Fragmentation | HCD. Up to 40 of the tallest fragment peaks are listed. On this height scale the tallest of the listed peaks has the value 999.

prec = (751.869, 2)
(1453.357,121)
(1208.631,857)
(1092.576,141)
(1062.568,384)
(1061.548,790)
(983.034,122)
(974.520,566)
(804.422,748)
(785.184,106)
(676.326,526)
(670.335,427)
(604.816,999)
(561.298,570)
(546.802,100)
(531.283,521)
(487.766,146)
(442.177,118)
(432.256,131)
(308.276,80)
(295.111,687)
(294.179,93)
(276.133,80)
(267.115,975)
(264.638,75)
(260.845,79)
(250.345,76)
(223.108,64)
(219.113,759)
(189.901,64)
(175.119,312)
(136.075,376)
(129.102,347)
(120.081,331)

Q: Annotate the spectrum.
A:
- immonium F, 120.081
- immonium Y, 136.075
- y1, 175.119
- a2, 267.115
- b2, 295.111
- y4, 432.256
- b3, 442.177
- y9²⁺, 487.766
- y10²⁺, 531.283
- y5, 561.298
- y11²⁺, 604.816
- y12²⁺, 670.335
- y6, 676.326
- y7, 804.422
- y9, 974.520
- y10, 1061.548
- y11, 1208.631

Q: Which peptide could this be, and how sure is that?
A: {"YMFSGLKDETVGR": "99%"}